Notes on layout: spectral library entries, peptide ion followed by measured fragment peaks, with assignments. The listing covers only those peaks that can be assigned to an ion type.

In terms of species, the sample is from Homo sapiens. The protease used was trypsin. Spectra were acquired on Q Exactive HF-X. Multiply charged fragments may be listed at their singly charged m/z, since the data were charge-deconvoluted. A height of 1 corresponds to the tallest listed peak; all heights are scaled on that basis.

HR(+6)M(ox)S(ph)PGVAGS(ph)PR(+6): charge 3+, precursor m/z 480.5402
-----
278.192:1.00 <y2+>
475.273:0.47 <y5-H3PO4+>
258.626:0.34 <b4-H3PO4++>
516.248:0.26 <b4-H3PO4+>
404.235:0.21 <y4-H3PO4+>
384.651:0.15 <b6++>
728.415:0.13 <y8-H3PO4+>
434.186:0.13 <b7++>
532.723:0.13 <b10-H3PO4++>
447.881:0.12 <prec-H3PO4+++>
631.360:0.11 <y7-H3PO4+>
573.244:0.09 <y5+>
574.344:0.08 <y6-H3PO4+>
670.316:0.07 <b6-H3PO4+>
-----
Match confidence: 98%

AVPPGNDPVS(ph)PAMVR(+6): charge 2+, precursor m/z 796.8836
-----
1324.682:1.00 <y13-H3PO4+>
1422.659:0.65 <y13+>
481.206:0.30 <internal PPGND>
844.485:0.30 <y8-H3PO4+>
579.339:0.26 <y5+>
942.460:0.16 <y8+>
746.348:0.14 <y6+>
384.154:0.07 <internal PGND>
1227.630:0.06 <y12-H3PO4+>
614.316:0.06 <y12-H3PO4++>
280.208:0.02 <y2+>
366.181:0.02 <internal PPGN>
959.498:0.02 <y9-H3PO4+>
411.251:0.02 <y3+>
268.168:0.01 <b3+>
-----
Match confidence: 99%

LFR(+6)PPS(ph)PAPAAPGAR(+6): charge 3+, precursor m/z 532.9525
-----
645.377:1.00 <y7+>
686.409:0.40 <b6-H3PO4+>
406.251:0.23 <y4+>
477.289:0.18 <y5+>
854.495:0.18 <b8-H3PO4+>
548.323:0.18 <y6+>
783.464:0.09 <b7-H3PO4+>
1385.786:0.08 <y14-H3PO4+>
1238.716:0.07 <y13-H3PO4+>
389.226:0.06 <y4-NH3+>
423.283:0.05 <b3+>
233.165:0.04 <a2+>
240.133:0.04 <internal APA>
952.484:0.04 <b8+>
813.465:0.04 <y9+>
924.476:0.03 <a8+>
716.411:0.03 <y8+>
203.630:0.03 <y4++>
427.747:0.03 <b8-H3PO4++>
-----
Match confidence: 99%